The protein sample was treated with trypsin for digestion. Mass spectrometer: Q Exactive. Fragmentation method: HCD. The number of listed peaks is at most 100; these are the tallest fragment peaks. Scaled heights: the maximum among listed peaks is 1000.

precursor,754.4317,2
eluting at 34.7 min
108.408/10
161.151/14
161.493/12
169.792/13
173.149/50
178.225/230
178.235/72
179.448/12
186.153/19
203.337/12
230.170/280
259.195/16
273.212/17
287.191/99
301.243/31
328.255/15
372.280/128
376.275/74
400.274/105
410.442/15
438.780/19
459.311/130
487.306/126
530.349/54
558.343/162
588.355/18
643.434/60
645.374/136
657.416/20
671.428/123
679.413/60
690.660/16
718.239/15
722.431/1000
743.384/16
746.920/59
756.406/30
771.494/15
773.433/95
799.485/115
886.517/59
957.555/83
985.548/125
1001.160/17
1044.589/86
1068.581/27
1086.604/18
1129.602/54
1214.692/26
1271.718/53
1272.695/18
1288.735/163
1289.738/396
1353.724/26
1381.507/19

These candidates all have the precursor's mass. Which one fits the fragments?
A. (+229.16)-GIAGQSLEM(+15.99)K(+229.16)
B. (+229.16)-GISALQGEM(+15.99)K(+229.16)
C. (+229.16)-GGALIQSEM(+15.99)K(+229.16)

B, peptide (+229.16)-GISALQGEM(+15.99)K(+229.16).

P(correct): 0.99
Explained peaks: prec-CH4SO^2+ = 722.431 | cleaved tag = 230.170 | b4 = 558.343 | y4-CH4SO = 645.374 | a3 = 459.311 | a2 = 372.280 | b3 = 487.306 | b8 = 985.548 | b5 = 671.428 | b6 = 799.485 | b2 = 400.274 | b1 = 287.191 | y5-CH4SO = 773.433 | y8-CH4SO = 1044.589 | a8 = 957.555 | y1 = 376.275 | a5 = 643.434 | y6-CH4SO = 886.517 | a4 = 530.349 | b9-CH4SO = 1068.581 | y3-CH4SO = 588.355 | a1 = 259.195 | a6 = 771.494